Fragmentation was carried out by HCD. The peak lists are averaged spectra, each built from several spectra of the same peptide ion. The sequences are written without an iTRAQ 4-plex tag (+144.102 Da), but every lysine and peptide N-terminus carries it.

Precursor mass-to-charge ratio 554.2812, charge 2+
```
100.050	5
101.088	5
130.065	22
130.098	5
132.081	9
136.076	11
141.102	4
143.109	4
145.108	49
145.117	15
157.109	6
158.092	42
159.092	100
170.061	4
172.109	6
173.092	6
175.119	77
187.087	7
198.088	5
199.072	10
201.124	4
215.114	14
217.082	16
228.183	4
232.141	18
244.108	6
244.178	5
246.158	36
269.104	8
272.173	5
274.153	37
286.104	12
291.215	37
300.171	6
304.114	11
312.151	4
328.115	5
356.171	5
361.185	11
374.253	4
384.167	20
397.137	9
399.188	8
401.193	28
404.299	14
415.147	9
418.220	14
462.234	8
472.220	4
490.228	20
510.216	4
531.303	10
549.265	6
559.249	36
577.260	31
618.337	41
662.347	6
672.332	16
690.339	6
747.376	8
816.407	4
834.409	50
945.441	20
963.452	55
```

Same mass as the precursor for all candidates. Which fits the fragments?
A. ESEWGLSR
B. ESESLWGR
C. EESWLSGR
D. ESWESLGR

B: ESESLWGR. The matched b and y ions number 7 for A, 12 for B, 6 for C and 6 for D.

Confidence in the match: 99%
Peak labels:
ion	m/z
tag ion	145.108
y1-H2O	157.109
y1-NH3	158.092
imm. W	159.092
y1	175.119
SE-H2O internal	199.072
SL internal	201.124
y2-NH3	215.114
SE internal	217.082
y2	232.141
WG internal	244.108
a1	246.158
LW-CO internal	272.173
b1	274.153
SES-H2O internal	286.104
LW internal	300.171
SES internal	304.114
b2	361.185
y3-NH3	401.193
y3	418.220
a3	462.234
b3-H2O	472.220
b3	490.228
y4	531.303
a4	549.265
b4-H2O	559.249
b4	577.260
y5	618.337
a5	662.347
b5-H2O	672.332
b5	690.339
y6	747.376
y7-H2O	816.407
y7	834.409